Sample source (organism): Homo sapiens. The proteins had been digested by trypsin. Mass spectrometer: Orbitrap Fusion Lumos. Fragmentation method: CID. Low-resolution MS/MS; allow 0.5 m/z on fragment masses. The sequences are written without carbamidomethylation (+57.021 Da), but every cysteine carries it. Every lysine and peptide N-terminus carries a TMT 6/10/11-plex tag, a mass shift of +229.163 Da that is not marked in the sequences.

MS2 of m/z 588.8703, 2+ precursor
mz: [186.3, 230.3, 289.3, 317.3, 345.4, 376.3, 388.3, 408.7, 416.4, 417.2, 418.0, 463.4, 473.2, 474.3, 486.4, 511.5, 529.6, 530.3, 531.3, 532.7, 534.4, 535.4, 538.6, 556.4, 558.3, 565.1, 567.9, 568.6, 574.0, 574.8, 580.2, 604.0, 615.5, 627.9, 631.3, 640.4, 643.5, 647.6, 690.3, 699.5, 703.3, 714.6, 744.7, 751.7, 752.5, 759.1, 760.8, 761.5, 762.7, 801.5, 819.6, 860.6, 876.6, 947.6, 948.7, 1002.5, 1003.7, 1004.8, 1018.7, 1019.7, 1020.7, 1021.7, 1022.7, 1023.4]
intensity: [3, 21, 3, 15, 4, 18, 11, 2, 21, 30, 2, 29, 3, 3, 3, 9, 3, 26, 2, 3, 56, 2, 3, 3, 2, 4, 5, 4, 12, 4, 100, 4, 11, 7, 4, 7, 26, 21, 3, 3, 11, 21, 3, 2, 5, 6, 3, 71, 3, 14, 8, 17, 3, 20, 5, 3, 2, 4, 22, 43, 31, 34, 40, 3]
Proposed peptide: SVNIASK
Reliability: confident, 99%
Elemental formula: C46[13C]8H95N11[15N]2O15 | Theoretical neutral mass: 1175.7280 Da | Bonds covered: 6 of 6 | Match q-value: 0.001 | Source protein: Bromodomain adjacent to zinc finger domain protein 1A (BAZ1A, Q9NRL2) | Location: 1390-1396 | Neutral mass: 1175.726 Da | Order not fixed by the main ion series: none
Labelled peaks: a1 = 289.3; b1 = 317.3; y1 = 376.3; a2 = 388.3; b2 = 416.4; y2 = 463.4; b3 = 530.3; b3 isotope = 531.3; y3 = 534.4; y3 isotope = 535.4; precursor-H2O^2+ = 580.2; a4 = 615.5; b4 = 643.5; y4 = 647.6; b5 = 714.6; y5 = 761.5; y5 isotope = 762.7; b6 = 801.5; y6 = 860.6